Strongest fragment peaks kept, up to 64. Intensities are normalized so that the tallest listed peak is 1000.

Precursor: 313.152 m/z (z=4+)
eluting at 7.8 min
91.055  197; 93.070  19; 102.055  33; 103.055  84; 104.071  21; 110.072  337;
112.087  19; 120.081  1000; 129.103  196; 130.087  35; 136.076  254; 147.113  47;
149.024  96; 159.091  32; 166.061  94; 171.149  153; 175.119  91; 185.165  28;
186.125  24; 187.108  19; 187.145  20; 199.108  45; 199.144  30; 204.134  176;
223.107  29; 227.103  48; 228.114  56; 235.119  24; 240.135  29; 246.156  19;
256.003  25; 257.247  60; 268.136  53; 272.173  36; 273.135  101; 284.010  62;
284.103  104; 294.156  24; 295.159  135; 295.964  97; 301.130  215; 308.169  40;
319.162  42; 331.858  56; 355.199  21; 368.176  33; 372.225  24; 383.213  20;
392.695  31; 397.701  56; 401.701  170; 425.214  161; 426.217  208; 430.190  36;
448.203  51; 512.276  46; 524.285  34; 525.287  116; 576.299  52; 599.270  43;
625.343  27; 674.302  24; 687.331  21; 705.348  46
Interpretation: FYHPEKEDGK (99%)
Modifications: none
Chemical formula: C57H80N14O18
Monoisotopic mass: 1248.5775 Da
Share of listed intensity explained: 57%
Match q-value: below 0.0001
Organism: Homo sapiens
Neutral mass: 1248.579 Da
Peak annotations: imm. E at 102.055 | imm. H at 110.072 | imm. F at 120.081 | y1-H2O at 129.103 | y1-NH3 at 130.087 | imm. Y at 136.076 | y1 at 147.113 | y2-H2O at 186.125 | y2-NH3 at 187.108 | int. PE-CO at 199.108 | y2 at 204.134 | int. PE at 227.103 | int. HP at 235.119 | b6+++ at 268.136 | int. YH-CO at 273.135 | int. YH at 301.130 | y3 at 319.162 | int. PEK at 355.199 | y9+++ at 368.176 | b6-H2O++ at 392.695 | b6++ at 401.701 | b3-H2O at 430.190 | b3 at 448.203 | y5 at 576.299 | int. PEKED at 599.270 | b5 at 674.302 | y6-H2O at 687.331 | y6 at 705.348

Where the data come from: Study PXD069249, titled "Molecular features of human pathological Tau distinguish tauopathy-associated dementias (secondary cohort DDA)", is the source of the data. The biological material was derived from Homo sapiens. The sample: material: brain tissue, Brodmann area 39; extract: sarkosyl-insoluble fraction; clinical group: Pick's disease. Digest: trypsin. Note that the data were acquired on Q Exactive HF with HCD fragmentation.